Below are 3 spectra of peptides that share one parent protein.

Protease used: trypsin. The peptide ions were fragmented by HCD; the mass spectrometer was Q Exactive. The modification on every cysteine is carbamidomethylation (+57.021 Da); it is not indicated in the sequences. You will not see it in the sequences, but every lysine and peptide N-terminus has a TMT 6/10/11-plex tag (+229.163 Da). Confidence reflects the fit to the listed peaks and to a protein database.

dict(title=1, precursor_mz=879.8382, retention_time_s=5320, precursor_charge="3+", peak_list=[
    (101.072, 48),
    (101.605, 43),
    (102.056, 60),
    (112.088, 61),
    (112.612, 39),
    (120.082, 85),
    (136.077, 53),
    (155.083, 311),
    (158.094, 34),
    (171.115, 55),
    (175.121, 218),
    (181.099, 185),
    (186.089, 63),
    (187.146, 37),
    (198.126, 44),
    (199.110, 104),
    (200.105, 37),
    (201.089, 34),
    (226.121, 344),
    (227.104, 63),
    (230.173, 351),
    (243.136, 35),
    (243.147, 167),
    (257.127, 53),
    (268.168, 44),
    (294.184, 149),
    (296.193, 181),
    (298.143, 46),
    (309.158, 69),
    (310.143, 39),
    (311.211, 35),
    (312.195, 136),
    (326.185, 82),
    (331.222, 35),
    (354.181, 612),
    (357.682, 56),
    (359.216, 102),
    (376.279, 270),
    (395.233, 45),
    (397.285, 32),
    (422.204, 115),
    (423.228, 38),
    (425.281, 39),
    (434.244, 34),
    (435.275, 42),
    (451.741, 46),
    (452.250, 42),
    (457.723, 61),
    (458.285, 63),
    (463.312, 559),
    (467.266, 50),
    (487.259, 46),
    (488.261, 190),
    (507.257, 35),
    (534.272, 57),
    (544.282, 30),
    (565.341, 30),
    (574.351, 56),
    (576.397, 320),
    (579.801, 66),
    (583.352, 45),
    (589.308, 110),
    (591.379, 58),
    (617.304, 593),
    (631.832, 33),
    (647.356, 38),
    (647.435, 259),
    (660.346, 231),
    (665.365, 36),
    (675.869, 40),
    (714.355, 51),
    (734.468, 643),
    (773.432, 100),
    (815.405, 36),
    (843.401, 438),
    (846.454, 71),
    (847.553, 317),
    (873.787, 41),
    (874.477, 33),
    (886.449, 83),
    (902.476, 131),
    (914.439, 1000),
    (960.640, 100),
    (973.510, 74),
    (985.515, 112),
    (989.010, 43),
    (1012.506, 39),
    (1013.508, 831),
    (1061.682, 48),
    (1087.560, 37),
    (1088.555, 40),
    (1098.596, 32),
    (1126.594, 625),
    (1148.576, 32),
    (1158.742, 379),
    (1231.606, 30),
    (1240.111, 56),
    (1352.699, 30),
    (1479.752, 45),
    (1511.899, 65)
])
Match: EEEPEAVLPGAQPTLISAISK
Confidence: 0.99
Labelled peaks: 376.279 y1 | 463.312 y2 | 576.397 y3 | 647.435 y4 | 734.468 y5 | 847.553 y6 | 960.640 y7 | 1061.682 y8 | 1158.742 y9 | 359.216 b1 | 488.261 b2 | 617.304 b3 | 714.355 b4 | 843.401 b5 | 914.439 b6 | 1013.508 b7 | 1126.594 b8 | 331.222 a1 | 589.308 a3 | 815.405 a5 | 886.449 a6 | 985.515 a7 | 1098.596 a8 | 155.083 internal PG | 171.115 internal AV | 181.099 internal PT-H2O | 198.126 internal QP-CO | 199.110 internal PT | 200.105 internal AQ | 201.089 internal EA | 226.121 internal QP | 227.104 internal EP | 257.127 internal GAQ | 268.168 internal LPG | 294.184 internal PTL-H2O | 298.143 internal PEA | 312.195 internal PTL | 354.181 internal PGAQ | 425.281 internal PTLI | 583.352 internal PTLISA | 101.072 imm. Q | 102.056 imm. E | 230.173 intact tag

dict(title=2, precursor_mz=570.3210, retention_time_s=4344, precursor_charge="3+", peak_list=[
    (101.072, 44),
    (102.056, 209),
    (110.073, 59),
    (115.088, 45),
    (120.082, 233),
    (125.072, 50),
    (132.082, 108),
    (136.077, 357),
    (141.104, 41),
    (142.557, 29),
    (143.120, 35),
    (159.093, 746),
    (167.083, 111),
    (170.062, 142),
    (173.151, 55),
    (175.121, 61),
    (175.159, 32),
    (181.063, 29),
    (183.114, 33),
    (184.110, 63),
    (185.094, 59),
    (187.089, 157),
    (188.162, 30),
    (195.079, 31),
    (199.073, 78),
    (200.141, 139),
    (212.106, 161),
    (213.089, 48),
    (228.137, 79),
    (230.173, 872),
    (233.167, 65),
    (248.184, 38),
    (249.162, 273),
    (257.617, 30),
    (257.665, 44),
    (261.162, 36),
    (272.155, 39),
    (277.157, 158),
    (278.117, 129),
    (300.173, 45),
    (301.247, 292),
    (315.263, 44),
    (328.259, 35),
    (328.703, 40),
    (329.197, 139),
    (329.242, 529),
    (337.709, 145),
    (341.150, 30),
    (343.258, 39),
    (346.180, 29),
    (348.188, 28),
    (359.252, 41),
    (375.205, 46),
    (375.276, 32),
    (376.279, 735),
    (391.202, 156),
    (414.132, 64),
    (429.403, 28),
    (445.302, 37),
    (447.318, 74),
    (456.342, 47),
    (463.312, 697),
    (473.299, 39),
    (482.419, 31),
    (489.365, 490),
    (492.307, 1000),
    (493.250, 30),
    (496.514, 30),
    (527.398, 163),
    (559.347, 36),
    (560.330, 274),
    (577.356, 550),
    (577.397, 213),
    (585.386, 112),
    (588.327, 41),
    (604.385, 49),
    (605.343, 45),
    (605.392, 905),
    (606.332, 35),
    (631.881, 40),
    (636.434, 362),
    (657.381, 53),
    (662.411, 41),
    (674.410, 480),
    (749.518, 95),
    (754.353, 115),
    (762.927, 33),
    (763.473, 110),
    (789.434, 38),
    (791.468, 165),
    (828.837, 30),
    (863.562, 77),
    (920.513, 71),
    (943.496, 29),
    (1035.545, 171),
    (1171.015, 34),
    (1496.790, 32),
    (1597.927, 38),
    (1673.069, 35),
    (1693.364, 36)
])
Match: VYLWEDPNSK
Confidence: 0.99
Labelled peaks: 376.279 y1 | 463.312 y2 | 577.356 y3 | 674.410 y4 | 337.709 y4(2+) | 789.434 y5 | 329.242 b1 | 492.307 b2 | 605.392 b3 | 791.468 b4 | 920.513 b5 | 1035.545 b6 | 359.252 y1-NH3 | 445.302 y2-H2O | 559.347 y3-H2O | 560.330 y3-NH3 | 657.381 y4-NH3 | 328.703 y4-H2O(2+) | 329.197 y4-NH3(2+) | 301.247 a1 | 577.397 a3 | 763.473 a4 | 184.110 internal PN-CO | 185.094 internal DP-CO | 212.106 internal PN | 213.089 internal DP | 249.162 internal YL-CO | 277.157 internal YL | 300.173 internal LW | 102.056 imm. E | 136.077 imm. Y | 159.093 imm. W | 230.173 intact tag

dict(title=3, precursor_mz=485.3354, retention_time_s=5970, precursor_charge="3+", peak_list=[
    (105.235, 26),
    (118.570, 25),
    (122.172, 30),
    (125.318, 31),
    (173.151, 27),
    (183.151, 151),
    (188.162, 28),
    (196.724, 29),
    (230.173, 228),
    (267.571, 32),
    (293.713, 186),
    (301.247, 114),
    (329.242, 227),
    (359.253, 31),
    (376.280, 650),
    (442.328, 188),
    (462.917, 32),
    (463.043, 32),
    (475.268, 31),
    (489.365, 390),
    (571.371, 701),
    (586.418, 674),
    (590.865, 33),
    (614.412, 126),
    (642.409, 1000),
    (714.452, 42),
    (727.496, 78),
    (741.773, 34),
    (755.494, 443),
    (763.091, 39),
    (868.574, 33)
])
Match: VLEALLPLK
Confidence: 0.99
Labelled peaks: 376.280 y1 | 489.365 y2 | 586.418 y3 | 293.713 y3(2+) | 329.242 b1 | 442.328 b2 | 571.371 b3 | 642.409 b4 | 755.494 b5 | 868.574 b6 | 359.253 y1-NH3 | 301.247 a1 | 614.412 a4 | 727.496 precursor(2+) | 230.173 intact tag

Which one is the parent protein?
Fatty acid synthase (Fasn, P19096, Mus musculus).